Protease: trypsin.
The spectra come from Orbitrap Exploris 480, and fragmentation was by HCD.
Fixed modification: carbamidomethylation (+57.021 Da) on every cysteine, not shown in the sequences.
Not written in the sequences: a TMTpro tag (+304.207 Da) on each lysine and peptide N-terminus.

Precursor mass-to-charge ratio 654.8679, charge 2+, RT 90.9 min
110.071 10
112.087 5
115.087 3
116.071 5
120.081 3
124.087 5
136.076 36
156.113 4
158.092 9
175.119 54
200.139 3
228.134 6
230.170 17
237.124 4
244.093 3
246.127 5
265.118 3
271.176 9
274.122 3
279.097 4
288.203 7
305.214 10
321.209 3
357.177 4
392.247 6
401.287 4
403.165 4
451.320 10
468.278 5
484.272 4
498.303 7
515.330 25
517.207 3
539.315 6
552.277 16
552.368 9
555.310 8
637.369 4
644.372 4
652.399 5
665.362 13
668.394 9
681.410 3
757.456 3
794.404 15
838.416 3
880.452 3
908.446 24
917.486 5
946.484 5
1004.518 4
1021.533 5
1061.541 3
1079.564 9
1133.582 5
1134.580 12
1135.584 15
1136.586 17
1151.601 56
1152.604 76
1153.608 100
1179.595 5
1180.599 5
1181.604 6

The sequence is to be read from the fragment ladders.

With a charge of 2+, the precursor at m/z 654.8679 amounts to 1307.721 Da as a neutral molecule.

y ions: C-terminus first, starting mass water plus a proton (19.018):
y1 175.119: +156.101 = R
y2 288.203: +113.084 = L/I
y3 401.287: +113.084 = L/I
y4 515.330: +114.043 = N
y5 644.372: +129.042 = E
y6 757.456: +113.084 = L/I
y7 917.486: +160.030 = C(+57.02)
Remaining mass between the last y ion and MH+: 391.24 = S with the terminal +304.21

With a proton (1.007) as the starting point, the b ladder from the N-terminus reads:
b1 392.247: +391.240 = S with the terminal +304.21
b2 552.277: +160.030 = C(+57.02)
b3 665.362: +113.085 = L/I
b4 794.404: +129.042 = E
b5 908.446: +114.042 = N
b6 1021.533: +113.087 = L/I
Beyond the last b ion, up to the whole peptide (MH+, less water): 269.18 = maybe L/I + R; order not shown

The match is the peptide SCIENILR. Its calculated mass is 1307.719 Da. The ladders do not distinguish L from I.

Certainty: firm
Identified fragments: 175.119 = y1; 288.203 = y2; 401.287 = y3; 515.330 = y4; 644.372 = y5; 757.456 = y6; 917.486 = y7; 392.247 = b1; 552.277 = b2; 665.362 = b3; 794.404 = b4; 908.446 = b5; 1021.533 = b6; 158.092 = y1-17; 271.176 = y2-17; 498.303 = y4-17; 637.369 = a3; 880.452 = a5; 357.177 = IEN internal; 403.165 = CIE internal; 517.207 = CIEN internal; 112.087 = immonium R-17; 305.214 = tag ion